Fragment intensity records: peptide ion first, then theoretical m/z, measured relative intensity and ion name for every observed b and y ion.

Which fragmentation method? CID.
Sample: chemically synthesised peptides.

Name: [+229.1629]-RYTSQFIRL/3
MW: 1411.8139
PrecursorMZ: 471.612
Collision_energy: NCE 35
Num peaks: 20
193.639 11 b1^2
274.681 5 y4^2
288.203 16 y2
325.695 7 b3^2
338.711 4 y5^2
369.211 18 b4^2
386.271 4 b1
401.287 26 y3
506.774 100 b6^2
548.355 63 y4
549.335 37 b2
563.316 77 b7^2
641.367 4 b8^2
650.382 12 b3
676.414 26 y5
763.446 14 y6
864.494 5 y7
865.473 4 b5
1012.541 4 b6
1027.557 4 y8

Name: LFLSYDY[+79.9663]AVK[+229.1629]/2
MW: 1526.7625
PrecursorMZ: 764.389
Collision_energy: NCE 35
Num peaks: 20
261.160 9 b2
374.244 9 b3
376.276 100 y1
461.276 6 b4
475.344 27 y2
534.254 9 y6^2
546.381 22 y3
577.770 14 y7^2
624.339 8 b5
634.312 50 y8^2
707.846 4 y9^2
739.366 14 b6
789.411 25 y4
904.438 43 y5
982.396 5 b7
1053.433 14 b8
1067.501 38 y6
1152.501 38 b9
1154.533 54 y7
1267.617 3 y8

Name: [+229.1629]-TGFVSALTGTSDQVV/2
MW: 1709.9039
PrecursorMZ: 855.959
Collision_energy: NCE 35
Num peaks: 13
535.308 8 b3
634.376 42 b4
705.341 25 y7
721.408 17 b5
792.445 50 b6
806.389 92 y8
905.529 100 b7
919.473 25 y9
1006.577 75 b8
1063.599 17 b9
1077.542 17 y11
1164.646 50 b10
1494.764 17 b13

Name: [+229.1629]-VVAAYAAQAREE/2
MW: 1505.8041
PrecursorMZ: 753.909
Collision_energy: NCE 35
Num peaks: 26
277.103 1 y2
329.239 53 b1
387.691 2 y7^2
428.307 43 b2
433.204 7 y3
469.222 2 y8^2
499.344 45 b3
504.241 10 y4
504.741 4 y9^2
540.259 3 y10^2
570.381 52 b4
589.794 4 y11^2
615.861 62 b10^2
632.300 13 y5
680.383 80 b11^2
703.337 33 y6
733.445 58 b5
774.374 29 y7
804.482 41 b6
875.519 27 b7
937.437 49 y8
1003.577 21 b8
1008.474 51 y9
1074.615 11 b9
1079.512 78 y10
1178.580 100 y11

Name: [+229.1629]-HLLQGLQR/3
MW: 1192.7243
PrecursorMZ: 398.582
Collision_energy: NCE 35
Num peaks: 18
175.119 4 y1
240.660 15 b2^2
297.202 42 b3^2
301.174 11 y5^2
303.178 7 y2
357.716 9 y6^2
361.232 45 b4^2
367.229 36 b1
389.742 28 b5^2
414.259 2 y7^2
416.262 5 y3
446.284 2 b6^2
473.283 62 y4
480.313 100 b2
510.314 2 b7^2
593.397 85 b3
601.342 69 y5
714.426 3 y6

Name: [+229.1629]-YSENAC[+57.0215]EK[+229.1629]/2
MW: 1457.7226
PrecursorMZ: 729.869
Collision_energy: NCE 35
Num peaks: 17
368.697 4 y4^2
376.276 85 y1
393.234 65 b1
480.266 30 b2
490.239 4 y6^2
505.318 41 y2
533.755 8 y7^2
609.308 90 b3
665.349 73 y3
723.351 32 b4
736.386 28 y4
794.388 53 b5
850.429 87 y5
954.419 20 b6
979.472 36 y6
1066.504 100 y7
1083.461 88 b7

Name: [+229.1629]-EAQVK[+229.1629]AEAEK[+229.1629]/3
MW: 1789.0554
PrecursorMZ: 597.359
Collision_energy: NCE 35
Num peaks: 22
359.213 30 b1
376.276 38 y1
430.250 13 b2
505.318 19 y2
507.821 76 b5^2
543.340 50 b6^2
558.308 35 b3
567.350 38 y6^2
576.355 99 y3
607.861 76 b7^2
616.884 31 y7^2
643.379 31 b8^2
657.377 22 b4
680.914 20 y8^2
705.398 23 y4
707.901 54 b9^2
716.432 100 y9^2
776.435 34 y5
1014.635 2 b5
1085.672 2 b6
1133.693 3 y6
1214.714 2 b7

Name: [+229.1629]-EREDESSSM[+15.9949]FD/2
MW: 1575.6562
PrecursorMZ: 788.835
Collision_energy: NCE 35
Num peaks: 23
281.113 6 y2
359.213 8 b1
428.149 4 y3
444.717 13 b5^2
488.233 6 b6^2
515.181 9 y4
531.749 10 b7^2
575.265 21 b8^2
602.213 6 y5
609.733 2 y10^2
644.357 11 b3
648.782 71 b9^2
689.245 11 y6
722.317 86 b10^2
759.383 100 b4
818.287 12 y7
888.426 20 b5
933.314 6 y8
975.458 3 b6
1062.490 5 b7
1149.522 4 b8
1218.458 6 y10
1296.557 6 b9

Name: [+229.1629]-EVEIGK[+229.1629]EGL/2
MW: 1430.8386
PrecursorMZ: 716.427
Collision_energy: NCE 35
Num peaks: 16
359.213 54 b1
423.268 2 y6^2
458.281 36 b2
487.790 5 y7^2
537.324 1 y8^2
557.847 68 b6^2
587.324 100 b3
622.369 100 b7^2
650.879 83 b8^2
675.424 14 y4
700.408 37 b4
732.445 67 y5
757.429 14 b5
845.529 72 y6
974.572 49 y7
1073.640 49 y8

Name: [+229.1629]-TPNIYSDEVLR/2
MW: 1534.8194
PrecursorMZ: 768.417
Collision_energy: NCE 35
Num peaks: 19
288.203 2 y2
331.218 28 b1
387.271 11 y3
516.314 60 y4
542.314 7 b3
603.312 2 y10^2
631.341 4 y5
655.398 21 b4
718.373 8 y6
818.461 12 b5
881.436 18 y7
905.493 5 b6
994.520 7 y8
1020.520 58 b7
1108.563 5 y9
1149.562 18 b8
1205.616 100 y10
1248.631 12 b9
1361.715 11 b10